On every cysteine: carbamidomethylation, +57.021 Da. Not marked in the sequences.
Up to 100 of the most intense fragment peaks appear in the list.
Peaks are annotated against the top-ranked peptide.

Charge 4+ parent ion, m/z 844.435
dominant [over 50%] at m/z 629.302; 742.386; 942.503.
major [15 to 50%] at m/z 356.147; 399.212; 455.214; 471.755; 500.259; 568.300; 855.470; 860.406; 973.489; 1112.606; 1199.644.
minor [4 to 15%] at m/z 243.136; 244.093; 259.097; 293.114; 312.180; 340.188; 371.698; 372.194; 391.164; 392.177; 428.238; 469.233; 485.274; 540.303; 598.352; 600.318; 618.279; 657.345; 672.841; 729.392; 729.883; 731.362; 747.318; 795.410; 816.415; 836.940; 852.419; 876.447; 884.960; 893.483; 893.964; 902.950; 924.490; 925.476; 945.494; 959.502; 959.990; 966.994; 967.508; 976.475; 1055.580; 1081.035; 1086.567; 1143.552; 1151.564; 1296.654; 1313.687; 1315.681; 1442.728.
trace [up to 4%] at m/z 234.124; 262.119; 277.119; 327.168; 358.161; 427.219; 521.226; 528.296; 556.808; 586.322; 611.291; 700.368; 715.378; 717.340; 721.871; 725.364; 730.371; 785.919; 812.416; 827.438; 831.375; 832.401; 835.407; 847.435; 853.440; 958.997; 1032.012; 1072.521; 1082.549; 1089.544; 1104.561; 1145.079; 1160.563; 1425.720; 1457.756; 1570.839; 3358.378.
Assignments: 234.124 [internal NF-CO]; 243.136 [internal EI]; 244.093 [internal NE]; 262.119 [internal NF]; 277.119 [internal FE]; 293.114 [internal YE]; 312.180 [y2]; 340.188 [b3]; 356.147 [internal PEE]; 358.161 [internal EEV]; 371.698 [y6^2+]; 391.164 [internal NFE]; 399.212 [y3]; 428.238 [y7^2+]; 455.214 [internal PEEV]; 469.233 [b4]; 471.755 [y8^2+]; 485.274 [internal IKNE]; 500.259 [y4]; 521.226 [internal EEVY]; 528.296 [y9^2+]; 540.303 [a5]; 556.808 [y10^2+]; 568.300 [b5]; 600.318 [y11^2+]; 611.291 [y5-H2O]; 618.279 [internal PEEVY]; 629.302 [y5]; 657.345 [y12^2+]; 721.871 [y13^2+]; 725.364 [y6-NH3]; 729.392 [b12^2+]; 731.362 [b6]; 742.386 [y6]; 747.318 [internal PEEVYE]; 785.919 [b13^2+]; 795.410 [y14^2+]; 827.438 [b14-H2O^2+]; 852.419 [y15^2+]; 855.470 [y7]; 860.406 [b7]; 884.960 [b15-NH3^2+]; 902.950 [y16^2+]; 924.490 [y8-H2O]; 925.476 [y8-NH3]; 942.503 [y8]; 945.494 [a8]; 959.502 [y17^2+]; 966.994 [b16^2+]; 973.489 [b8]; 1055.580 [y9]; 1072.521 [y19-NH3^2+]; 1081.035 [y19^2+]; 1086.567 [b9]; 1112.606 [y10]; 1145.079 [y20^2+]; 1151.564 [b20-H2O^2+]; 1160.563 [b20^2+]; 1199.644 [y11]; 1296.654 [y12-NH3]; 1313.687 [y12]; 1442.728 [y13]; 1457.756 [b12]; 1570.839 [b13]
Putative IDs:
- LPEEVYEIIKNELTNFENSGISLLETSHR (confident)
Calculated mass: 3373.7042 Da
Share of listed intensity explained: 84%
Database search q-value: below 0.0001
Protein match: Phosphoserine aminotransferase (692964, Q2F5M8)

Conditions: The material is from Bombyx mori. The sample: material: whole animal; time: pupa, day 3 post-pupation; stage: pupa. Protein cleavage by trypsin. Fragmentation by HCD; spectra measured on Orbitrap Exploris 480.